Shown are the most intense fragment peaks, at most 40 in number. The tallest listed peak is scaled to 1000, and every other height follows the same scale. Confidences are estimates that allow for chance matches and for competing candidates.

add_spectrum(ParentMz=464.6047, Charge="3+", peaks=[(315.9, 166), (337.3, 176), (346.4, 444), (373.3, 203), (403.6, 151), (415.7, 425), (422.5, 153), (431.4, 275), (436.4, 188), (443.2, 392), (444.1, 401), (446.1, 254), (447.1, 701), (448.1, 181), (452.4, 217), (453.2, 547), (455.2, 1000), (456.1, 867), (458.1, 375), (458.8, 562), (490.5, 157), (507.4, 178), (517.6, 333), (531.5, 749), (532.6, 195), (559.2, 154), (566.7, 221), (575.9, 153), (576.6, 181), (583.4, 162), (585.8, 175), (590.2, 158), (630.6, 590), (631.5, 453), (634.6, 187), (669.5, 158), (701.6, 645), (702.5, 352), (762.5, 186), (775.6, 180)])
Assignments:
- y6(2+), 315.9
- b6-H2O(2+), 337.3
- b6(2+), 346.4
- b8-H2O(2+), 422.5
- b8(2+), 431.4
- y9(2+), 443.2
- parent-H2O(3+), 458.8
- b4 or y10(2+), 507.4
- y5, 531.5
- y5+i, 532.6
- y11(2+), 575.9
- y6, 630.6
- y7, 701.6
- y7+i, 702.5
- b7, 762.5
Candidate: LQHQPSAVSLIAK (0.99)
Monoisotopic mass: 1390.7932 Da; Mass error: -0.7 ppm; Bond coverage: 5 of 12; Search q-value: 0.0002; Precursor neutral mass: 1390.792 Da; Order not shown by the fragments: L1-Q2, H3-Q4, P5-S6, S9-K13

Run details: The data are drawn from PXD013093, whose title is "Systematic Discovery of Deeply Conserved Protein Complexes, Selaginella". Sampled organism(s): Selaginella moellendorffii. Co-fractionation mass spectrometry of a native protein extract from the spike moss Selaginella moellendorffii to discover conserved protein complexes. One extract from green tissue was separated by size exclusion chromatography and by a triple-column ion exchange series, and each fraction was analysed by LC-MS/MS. The protease here was trypsin. The instrument in this experiment was Orbitrap Fusion Lumos. Low-resolution MS/MS; allow 0.5 m/z on fragment masses.